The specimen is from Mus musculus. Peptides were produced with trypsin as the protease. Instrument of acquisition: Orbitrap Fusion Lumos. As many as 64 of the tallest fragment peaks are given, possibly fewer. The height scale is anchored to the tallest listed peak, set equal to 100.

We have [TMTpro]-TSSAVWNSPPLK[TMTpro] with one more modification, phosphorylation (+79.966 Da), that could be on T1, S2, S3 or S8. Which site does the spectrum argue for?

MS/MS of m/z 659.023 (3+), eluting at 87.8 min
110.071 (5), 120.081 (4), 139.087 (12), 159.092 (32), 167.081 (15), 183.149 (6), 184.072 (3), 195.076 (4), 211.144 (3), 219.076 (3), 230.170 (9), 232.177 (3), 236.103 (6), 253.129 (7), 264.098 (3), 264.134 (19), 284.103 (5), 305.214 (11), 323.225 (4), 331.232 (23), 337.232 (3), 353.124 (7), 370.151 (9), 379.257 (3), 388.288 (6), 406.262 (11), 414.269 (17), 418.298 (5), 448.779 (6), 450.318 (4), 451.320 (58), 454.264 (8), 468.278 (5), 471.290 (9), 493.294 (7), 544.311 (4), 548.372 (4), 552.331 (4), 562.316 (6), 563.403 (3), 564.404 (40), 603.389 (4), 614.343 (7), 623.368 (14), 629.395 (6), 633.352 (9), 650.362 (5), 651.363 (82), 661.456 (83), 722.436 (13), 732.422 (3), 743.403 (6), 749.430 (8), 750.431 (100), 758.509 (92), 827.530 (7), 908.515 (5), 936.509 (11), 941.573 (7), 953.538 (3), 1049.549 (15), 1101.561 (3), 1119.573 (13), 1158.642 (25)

Ion evidence (b4 at 651.363, b5 at 750.431 and b6 at 936.509) fits S8, not S3. What is seen for b4 at 651.363, b5 at 750.431 and b6 at 936.509 fits S8 and does not fit S2. Supporting ion data: b4 at 651.363, b5 at 750.431 and b6 at 936.509. Fit: S8, not T1. The position is S8, as in [TMTpro]-TSSAVWNS[Phospho]PPLK[TMTpro].

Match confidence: almost certain
Fragment ions:
159.09 immonium W
183.15 internal-PL-CO
211.14 internal-PL
305.21 tag ion
331.23 y3++
406.26 b1
414.27 y5-H3PO4++
451.32 y1
471.29 y6-H3PO4++
493.29 b2
552.33 a3
562.32 b3-H2O
564.40 y2
623.37 a4
633.35 b4-H2O
651.36 b4
661.46 y3
722.44 a5
732.42 b5-H2O
750.43 b5
758.51 y4
827.53 y5-H3PO4
908.52 a6
936.51 b6
941.57 y6-H3PO4
1119.57 b8-H3PO4